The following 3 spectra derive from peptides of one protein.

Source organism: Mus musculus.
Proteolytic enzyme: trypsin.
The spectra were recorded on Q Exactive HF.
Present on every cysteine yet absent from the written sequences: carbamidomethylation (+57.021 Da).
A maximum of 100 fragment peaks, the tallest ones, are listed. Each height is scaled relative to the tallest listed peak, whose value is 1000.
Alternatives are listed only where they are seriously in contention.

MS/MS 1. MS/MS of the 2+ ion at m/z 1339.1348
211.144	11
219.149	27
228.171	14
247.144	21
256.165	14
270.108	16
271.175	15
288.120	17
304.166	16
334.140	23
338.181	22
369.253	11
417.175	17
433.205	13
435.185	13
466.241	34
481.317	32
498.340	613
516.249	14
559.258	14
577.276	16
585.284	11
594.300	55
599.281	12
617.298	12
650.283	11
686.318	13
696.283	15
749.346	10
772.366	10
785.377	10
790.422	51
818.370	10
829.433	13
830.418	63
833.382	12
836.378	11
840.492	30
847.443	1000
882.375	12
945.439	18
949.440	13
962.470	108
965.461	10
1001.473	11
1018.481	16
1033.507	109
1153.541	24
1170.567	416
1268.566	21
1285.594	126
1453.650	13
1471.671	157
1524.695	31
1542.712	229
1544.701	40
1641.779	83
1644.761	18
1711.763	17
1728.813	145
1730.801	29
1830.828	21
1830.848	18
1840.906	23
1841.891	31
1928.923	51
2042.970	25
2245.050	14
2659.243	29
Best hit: VFGETTNSLSVAWDHADGPVQQYR
Confidence in the match: 0.99
Matched peaks: {"219.149": "a2", "247.144": "b2", "270.108": "internal DGP", "288.120": "internal GET", "304.166": "b3", "334.140": "internal FGE", "338.181": "y2", "433.205": "b4", "435.185": "internal FGET", "466.241": "y3", "516.249": "b5-H2O", "577.276": "y4-NH3", "594.300": "y4", "617.298": "b6-H2O", "749.346": "b7", "790.422": "y6", "818.370": "b8-H2O", "830.418": "y7-NH3", "836.378": "b8", "847.443": "y7", "945.439": "y8-NH3", "962.470": "y8", "1018.481": "b10-H2O", "1033.507": "y9", "1153.541": "y10-NH3", "1170.567": "y10", "1268.566": "y11-NH3", "1285.594": "y11", "1453.650": "y12-H2O", "1471.671": "y12", "1524.695": "y13-H2O", "1542.712": "y13", "1641.779": "y14", "1644.761": "b15", "1728.813": "y15", "1830.828": "b17", "1841.891": "y16", "1928.923": "y17", "2042.970": "y18", "2245.050": "y20"}

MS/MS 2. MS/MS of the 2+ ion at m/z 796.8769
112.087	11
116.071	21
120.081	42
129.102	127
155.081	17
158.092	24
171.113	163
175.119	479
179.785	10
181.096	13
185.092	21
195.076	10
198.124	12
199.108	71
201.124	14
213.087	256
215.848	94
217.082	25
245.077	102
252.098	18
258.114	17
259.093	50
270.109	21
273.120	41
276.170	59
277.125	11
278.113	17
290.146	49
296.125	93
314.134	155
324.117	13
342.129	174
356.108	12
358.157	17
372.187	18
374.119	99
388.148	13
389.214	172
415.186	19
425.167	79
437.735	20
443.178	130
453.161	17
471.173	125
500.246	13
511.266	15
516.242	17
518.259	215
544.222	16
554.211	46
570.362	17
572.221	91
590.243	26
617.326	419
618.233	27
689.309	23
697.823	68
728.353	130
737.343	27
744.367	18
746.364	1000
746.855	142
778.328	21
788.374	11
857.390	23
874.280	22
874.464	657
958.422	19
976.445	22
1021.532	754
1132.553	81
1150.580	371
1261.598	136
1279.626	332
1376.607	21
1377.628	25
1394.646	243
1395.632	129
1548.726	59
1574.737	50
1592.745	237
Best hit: TPDEEFKEVEVDR
Confidence in the match: 0.99
Matched peaks: {"112.087": "immonium R-NH3", "120.081": "immonium F", "158.092": "y1-NH3", "171.113": "a2", "175.119": "y1", "181.096": "b2-H2O", "185.092": "internal PD-CO", "199.108": "b2", "213.087": "internal PD", "217.082": "internal DE-CO", "245.077": "internal DE", "259.093": "internal EE", "273.120": "y2-NH3", "276.170": "internal FK", "290.146": "y2", "296.125": "b3-H2O", "314.134": "b3", "324.117": "internal PDE-H2O", "342.129": "internal PDE", "356.108": "internal DEE-H2O", "372.187": "y3-NH3", "374.119": "internal DEE", "389.214": "y3", "415.186": "b7-H2O^2+", "425.167": "b4-H2O", "437.735": "y7^2+", "443.178": "b4", "471.173": "internal PDEE", "500.246": "y4-H2O", "511.266": "y8^2+", "518.259": "y4", "544.222": "a5", "554.211": "b5-H2O", "572.221": "b5", "617.326": "y5", "689.309": "y11-NH3^2+", "697.823": "y11^2+", "728.353": "y6-H2O", "737.343": "y12-H2O^2+", "746.364": "y6", "788.374": "prec-NH3^2+", "874.464": "y7", "958.422": "b8-H2O", "1021.532": "y8", "1132.553": "y9-H2O", "1150.580": "y9", "1261.598": "y10-H2O", "1279.626": "y10", "1377.628": "y11-NH3", "1394.646": "y11", "1592.745": "prec"}

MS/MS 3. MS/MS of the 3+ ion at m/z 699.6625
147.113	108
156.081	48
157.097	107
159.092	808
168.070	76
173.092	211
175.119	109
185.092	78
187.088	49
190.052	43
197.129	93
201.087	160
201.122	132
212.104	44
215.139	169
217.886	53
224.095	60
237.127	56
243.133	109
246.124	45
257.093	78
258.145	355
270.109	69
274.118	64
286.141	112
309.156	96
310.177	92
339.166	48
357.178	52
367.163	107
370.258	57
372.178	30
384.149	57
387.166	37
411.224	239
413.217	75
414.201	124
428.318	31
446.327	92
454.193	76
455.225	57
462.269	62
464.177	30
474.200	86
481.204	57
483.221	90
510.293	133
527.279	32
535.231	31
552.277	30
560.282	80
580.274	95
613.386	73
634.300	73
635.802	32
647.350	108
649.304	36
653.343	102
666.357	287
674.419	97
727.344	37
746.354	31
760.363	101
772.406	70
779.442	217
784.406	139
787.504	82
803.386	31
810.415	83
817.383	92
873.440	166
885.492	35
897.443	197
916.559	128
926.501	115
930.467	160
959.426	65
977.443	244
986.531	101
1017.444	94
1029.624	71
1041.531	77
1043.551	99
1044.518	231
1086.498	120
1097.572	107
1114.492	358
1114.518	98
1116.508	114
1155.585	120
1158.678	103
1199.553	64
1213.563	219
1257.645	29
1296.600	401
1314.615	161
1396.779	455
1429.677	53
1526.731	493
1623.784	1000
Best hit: AEWSPPGDNVFSYHVTYK
Confidence in the match: 0.99
Matched peaks: {"147.113": "y1", "159.092": "immonium W", "173.092": "a2", "201.087": "b2", "270.109": "internal PGD", "310.177": "y2", "339.166": "internal SPPG", "367.163": "internal PPGD", "384.149": "internal PGDN", "387.166": "b3", "411.224": "y3", "474.200": "b4", "481.204": "internal PPGDN", "483.221": "internal PGDNV", "510.293": "y4", "535.231": "internal FSYH", "580.274": "internal PPGDNV", "647.350": "y5", "803.386": "y14-H2O^2+", "810.415": "y6", "897.443": "y7", "1044.518": "y8", "1429.677": "y12", "1526.731": "y13", "1623.784": "y14"}

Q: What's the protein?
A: Collagen alpha-1(XII) chain (Col12a1, Q60847).